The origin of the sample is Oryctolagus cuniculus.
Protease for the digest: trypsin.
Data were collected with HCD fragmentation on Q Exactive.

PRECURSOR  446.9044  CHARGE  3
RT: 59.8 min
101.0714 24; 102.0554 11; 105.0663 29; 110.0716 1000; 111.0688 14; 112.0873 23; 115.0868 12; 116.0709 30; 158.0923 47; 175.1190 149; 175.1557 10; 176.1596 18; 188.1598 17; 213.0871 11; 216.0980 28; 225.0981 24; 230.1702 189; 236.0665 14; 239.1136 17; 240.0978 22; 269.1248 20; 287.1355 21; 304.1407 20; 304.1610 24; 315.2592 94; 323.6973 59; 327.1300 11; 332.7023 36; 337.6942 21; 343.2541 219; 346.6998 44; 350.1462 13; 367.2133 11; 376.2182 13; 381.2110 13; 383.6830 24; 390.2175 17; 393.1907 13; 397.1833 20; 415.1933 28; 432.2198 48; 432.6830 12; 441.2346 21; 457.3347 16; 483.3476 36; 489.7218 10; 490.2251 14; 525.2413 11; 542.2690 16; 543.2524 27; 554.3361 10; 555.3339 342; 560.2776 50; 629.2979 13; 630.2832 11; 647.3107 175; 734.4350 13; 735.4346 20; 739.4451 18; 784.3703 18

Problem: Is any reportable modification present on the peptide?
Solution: Yes - a TMT 6/10/11-plex tag on the N-terminus.

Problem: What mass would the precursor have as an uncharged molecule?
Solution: Take the m/z, subtract 1.00728, multiply what remains by 3, and you get 1337.691 Da.

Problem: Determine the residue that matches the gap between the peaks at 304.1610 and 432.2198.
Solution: The gap comes to 128.0588. The residue that fits is glutamine (Q), residue mass 128.0586.

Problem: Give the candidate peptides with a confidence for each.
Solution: [+229.1629]-LPDHSQQER
Confidence: 99%

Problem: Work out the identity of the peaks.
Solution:
- 101.0714: imm(Q)
- 102.0554: imm(E)
- 110.0716: imm(H)
- 112.0873: imm(R-NH3)
- 158.0923: y1-NH3
- 175.1190: y1
- 213.0871: internal PD
- 216.0980: internal SQ
- 225.0981: internal HS
- 230.1702: tag ion
- 287.1355: y2-NH3
- 304.1610: y2
- 315.2592: a1
- 337.6942: b4-H2O++
- 343.2541: b1
- 346.6998: b4++
- 350.1462: internal PDH
- 381.2110: b5-H2O++
- 383.6830: y6-H2O++
- 390.2175: b5++
- 415.1933: y3-NH3
- 432.2198: y3
- 489.7218: y8-H2O++
- 542.2690: y4-H2O
- 543.2524: y4-NH3
- 555.3339: b3
- 560.2776: y4
- 629.2979: y5-H2O
- 630.2832: y5-NH3
- 647.3107: y5
- 784.3703: y6

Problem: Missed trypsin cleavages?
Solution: No site was missed.